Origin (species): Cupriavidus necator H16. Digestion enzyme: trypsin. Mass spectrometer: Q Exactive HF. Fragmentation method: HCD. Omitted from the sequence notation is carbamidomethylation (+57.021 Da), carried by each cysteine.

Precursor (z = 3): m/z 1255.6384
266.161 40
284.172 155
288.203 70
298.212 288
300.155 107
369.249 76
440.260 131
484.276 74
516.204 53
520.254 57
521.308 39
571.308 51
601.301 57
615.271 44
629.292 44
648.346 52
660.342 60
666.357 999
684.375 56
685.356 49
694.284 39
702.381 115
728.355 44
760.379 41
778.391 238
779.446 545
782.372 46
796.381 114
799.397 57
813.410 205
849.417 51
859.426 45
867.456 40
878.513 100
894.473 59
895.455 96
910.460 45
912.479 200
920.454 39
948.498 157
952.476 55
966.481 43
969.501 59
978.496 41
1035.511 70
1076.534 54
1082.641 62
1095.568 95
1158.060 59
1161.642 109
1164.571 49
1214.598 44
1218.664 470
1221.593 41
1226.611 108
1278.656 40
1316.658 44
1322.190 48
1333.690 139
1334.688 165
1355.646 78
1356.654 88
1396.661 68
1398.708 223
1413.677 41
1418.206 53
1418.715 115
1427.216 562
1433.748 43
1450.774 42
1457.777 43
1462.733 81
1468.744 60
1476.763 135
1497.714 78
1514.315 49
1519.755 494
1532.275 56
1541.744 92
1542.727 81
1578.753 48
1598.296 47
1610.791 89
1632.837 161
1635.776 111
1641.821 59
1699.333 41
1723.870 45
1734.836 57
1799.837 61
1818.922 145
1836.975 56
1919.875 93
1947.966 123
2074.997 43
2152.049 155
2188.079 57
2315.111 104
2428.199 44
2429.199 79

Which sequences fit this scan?
ALLADSNQVGPGTLLYGFEWLGEN(+0.98)GPWVLPEGVHK
Estimated probability: 0.99

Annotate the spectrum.
ion	m/z
y2	284.172
y4	440.260
y6	666.357
y7	779.446
y8	878.513
y10	1161.642
y11	1218.664
y12	1333.690
y13	1462.733
y14	1519.755
y14^2	760.379
y15	1632.837
y16	1818.922
y17	1947.966
y19	2152.049
y19^2	1076.534
y20	2315.111
y20^2	1158.060
y21	2428.199
y21^2	1214.598
y25^2	1398.708
y26^2	1427.216
y27^2	1476.763
b3	298.212
b4	369.249
b5	484.276
b6	571.308
b7	685.356
b8	813.410
b9	912.479
b10	969.501
y2-H2O	266.161
y6-H2O	648.346
y12-NH3	1316.658
y26-H2O^2	1418.206
y26-NH3^2	1418.715
y28-NH3^2	1532.275
b8-NH3	796.381
b9-H2O	894.473
b9-NH3	895.455
b10-NH3	952.476
int(LAD)	300.155
int(PEGVH)	520.254
y12 M+1	1334.688
y21 M+1	2429.199

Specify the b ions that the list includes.
b3, b4, b5, b6, b7, b8, b9 and b10.

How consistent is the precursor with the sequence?
From the calculated m/z, 1255.6368, an error of +1.3 ppm follows.

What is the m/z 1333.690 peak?
That's y12 at m/z 1333.690, in other words the last 12 residues (NGPWVLPEGVHK), charge 1+.